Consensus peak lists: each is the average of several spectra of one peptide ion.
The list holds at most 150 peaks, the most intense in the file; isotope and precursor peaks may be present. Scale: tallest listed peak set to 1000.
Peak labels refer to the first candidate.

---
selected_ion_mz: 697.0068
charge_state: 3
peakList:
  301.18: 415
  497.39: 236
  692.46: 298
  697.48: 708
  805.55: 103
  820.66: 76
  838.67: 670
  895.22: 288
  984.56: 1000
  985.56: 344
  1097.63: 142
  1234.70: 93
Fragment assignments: 301.18 -> b3, 497.39 -> y5, 838.67 -> y16++, 895.22 -> y17++, 984.56 -> y10, 985.56 -> y10 isotope, 1097.63 -> y11, 1234.70 -> y12
Ranking:
* N[Deamidated]GQLGQQQHLPSSTDGHGVK: likely, 70%
* NGQ[Deamidated]LGQQQHLPSSTDGHGVK: long shot, 5%
Localization is not certain.

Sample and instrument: Organism: Zea mays. Note that fragmentation was by HCD. Expect fragment mass errors of up to 0.5 m/z.